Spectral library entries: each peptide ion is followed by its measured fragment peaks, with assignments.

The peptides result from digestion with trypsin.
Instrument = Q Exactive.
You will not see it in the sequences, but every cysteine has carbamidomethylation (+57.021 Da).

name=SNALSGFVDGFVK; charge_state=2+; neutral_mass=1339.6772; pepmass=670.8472
# | Peak m/z | rel_int | Ion
---: | ---: | ---: | ---:
1 | 110.072 | 22 | 
2 | 112.041 | 22 | 
3 | 115.050 | 55 | 
4 | 120.081 | 265 | Imm-F
5 | 129.102 | 102 | y1-H2O
6 | 130.086 | 54 | y1-NH3
7 | 136.076 | 54 | 
8 | 147.113 | 102 | y1
9 | 155.118 | 17 | 
10 | 157.061 | 104 | 
11 | 157.134 | 58 | 
12 | 167.045 | 31 | 
13 | 174.087 | 58 | a2
14 | 183.113 | 57 | internal-LS-H2O
15 | 185.056 | 108 | b2-NH3
16 | 185.165 | 246 | 
17 | 200.139 | 290 | 
18 | 201.123 | 65 | internal-LS
19 | 202.082 | 939 | b2
20 | 205.097 | 22 | internal-GF
21 | 213.160 | 312 | 
22 | 214.118 | 65 | 
23 | 228.098 | 53 | 
24 | 228.134 | 175 | 
25 | 231.170 | 44 | 
26 | 240.136 | 24 | 
27 | 245.123 | 21 | a3
28 | 246.107 | 19 | 
29 | 246.182 | 77 | y2
30 | 255.109 | 21 | b3-H2O
31 | 256.093 | 54 | b3-NH3
32 | 263.101 | 18 | 
33 | 273.120 | 552 | b3
34 | 282.181 | 31 | 
35 | 292.130 | 91 | internal-SGF
36 | 299.172 | 17 | internal-NAL
37 | 309.193 | 16 | 
38 | 310.178 | 21 | 
39 | 315.178 | 27 | 
40 | 320.124 | 69 | internal-DGF
41 | 327.203 | 1000 | 
42 | 334.138 | 22 | 
43 | 341.181 | 83 | 
44 | 355.199 | 19 | 
45 | 358.207 | 22 | 
46 | 371.168 | 24 | 
47 | 381.249 | 18 | 
48 | 391.197 | 28 | internal-SGFV
49 | 393.248 | 18 | y3
50 | 394.177 | 24 | 
51 | 395.261 | 23 | 
52 | 412.292 | 160 | 
53 | 419.193 | 55 | internal-GFVD
54 | 440.288 | 146 | 
55 | 450.272 | 213 | y4
56 | 565.299 | 146 | y5
57 | 664.368 | 28 | y6
58 | 682.322 | 24 | 
59 | 688.260 | 17 | 
60 | 710.311 | 37 | 
61 | 868.452 | 153 | y8
62 | 935.459 | 23 | 
63 | 955.490 | 335 | y9
64 | 1068.573 | 63 | y10
Est. probability: 99%

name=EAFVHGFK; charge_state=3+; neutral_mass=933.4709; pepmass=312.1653
# | Peak m/z | rel_int | Ion
---: | ---: | ---: | ---:
1 | 102.056 | 33 | a1
2 | 110.061 | 46 | 
3 | 110.072 | 261 | Imm-H
4 | 119.050 | 65 | 
5 | 120.081 | 1000 | Imm-F
6 | 124.015 | 24 | 
7 | 127.087 | 14 | 
8 | 129.103 | 219 | y1-H2O
9 | 130.087 | 170 | y1-NH3
10 | 136.076 | 487 | 
11 | 138.066 | 15 | 
12 | 147.045 | 20 | 
13 | 147.113 | 255 | y1
14 | 155.082 | 292 | 
15 | 164.119 | 12 | 
16 | 166.062 | 42 | 
17 | 167.093 | 28 | internal-HG-CO
18 | 173.094 | 13 | a2
19 | 173.129 | 75 | 
20 | 175.119 | 24 | 
21 | 177.103 | 44 | internal-GF-CO
22 | 178.087 | 20 | 
23 | 183.077 | 33 | b2-H2O
24 | 187.108 | 16 | 
25 | 191.118 | 102 | internal-AF-CO
26 | 195.088 | 217 | internal-HG
27 | 199.181 | 14 | 
28 | 201.124 | 76 | 
29 | 205.098 | 59 | internal-GF
30 | 209.140 | 20 | internal-VH-CO
31 | 219.114 | 25 | internal-AF
32 | 219.149 | 144 | 
33 | 223.108 | 31 | 
34 | 237.135 | 92 | internal-VH
35 | 242.187 | 15 | 
36 | 260.198 | 118 | 
37 | 262.119 | 14 | 
38 | 294.157 | 38 | internal-VHG
39 | 294.181 | 26 | y2
40 | 294.669 | 12 | 
41 | 314.160 | 16 | 
42 | 316.167 | 11 | 
43 | 322.151 | 19 | 
44 | 324.146 | 109 | 
45 | 342.156 | 84 | internal-HGF
46 | 351.203 | 189 | y3
47 | 360.167 | 51 | 
48 | 366.194 | 17 | 
49 | 384.204 | 34 | internal-FVH
50 | 409.221 | 24 | 
51 | 413.233 | 25 | 
52 | 439.210 | 37 | 
53 | 441.226 | 32 | internal-FVHG
54 | 459.233 | 10 | 
55 | 460.313 | 65 | 
56 | 470.252 | 41 | y4-H2O
57 | 488.263 | 419 | y4
58 | 508.290 | 12 | 
59 | 552.291 | 30 | 
60 | 587.333 | 47 | y5
61 | 588.326 | 13 | 
62 | 734.391 | 41 | 
Est. probability: 99%

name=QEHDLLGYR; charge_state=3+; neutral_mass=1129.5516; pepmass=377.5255
# | Peak m/z | rel_int | Ion
---: | ---: | ---: | ---:
1 | 101.070 | 28 | a1
2 | 102.056 | 41 | Imm-E
3 | 110.072 | 520 | Imm-H
4 | 112.088 | 53 | Imm-R-NH3
5 | 115.087 | 63 | 
6 | 116.071 | 86 | 
7 | 120.081 | 402 | 
8 | 126.055 | 51 | 
9 | 130.098 | 27 | 
10 | 136.076 | 266 | Imm-Y
11 | 158.093 | 190 | y1-NH3
12 | 171.077 | 39 | 
13 | 175.086 | 55 | 
14 | 175.120 | 524 | y1
15 | 181.110 | 19 | 
16 | 187.145 | 26 | 
17 | 189.084 | 37 | b3-H2O^2
18 | 193.098 | 315 | internal-GY-CO
19 | 201.124 | 46 | 
20 | 206.093 | 40 | 
21 | 207.114 | 36 | 
22 | 210.604 | 38 | 
23 | 212.103 | 27 | 
24 | 215.114 | 22 | 
25 | 221.093 | 43 | internal-GY
26 | 233.165 | 31 | 
27 | 240.099 | 50 | b2-H2O
28 | 246.597 | 60 | b4-H2O^2
29 | 249.099 | 42 | internal-EH-H2O
30 | 253.094 | 224 | internal-HD
31 | 257.197 | 53 | 
32 | 259.140 | 40 | 
33 | 262.151 | 15 | 
34 | 267.109 | 41 | internal-EH
35 | 276.168 | 214 | 
36 | 321.157 | 74 | y2-NH3
37 | 332.134 | 22 | 
38 | 338.182 | 98 | y2
39 | 348.167 | 16 | 
40 | 350.146 | 117 | 
41 | 360.130 | 24 | 
42 | 360.167 | 102 | 
43 | 364.128 | 45 | internal-EHD-H2O
44 | 366.178 | 32 | internal-HDL
45 | 382.137 | 30 | internal-EHD
46 | 389.252 | 185 | 
47 | 395.206 | 882 | y3
48 | 421.183 | 36 | 
49 | 447.164 | 47 | 
50 | 465.176 | 64 | 
51 | 474.174 | 15 | 
52 | 475.160 | 34 | 
53 | 491.262 | 32 | y4-NH3
54 | 492.185 | 166 | b4-H2O
55 | 493.169 | 1000 | b4-NH3
56 | 508.290 | 260 | y4
57 | 510.196 | 106 | b4
58 | 536.323 | 82 | 
59 | 577.273 | 27 | 
60 | 578.259 | 91 | 
61 | 606.255 | 73 | b5-NH3
62 | 621.376 | 80 | y5
63 | 623.272 | 15 | 
64 | 736.400 | 89 | y6
Est. probability: 99%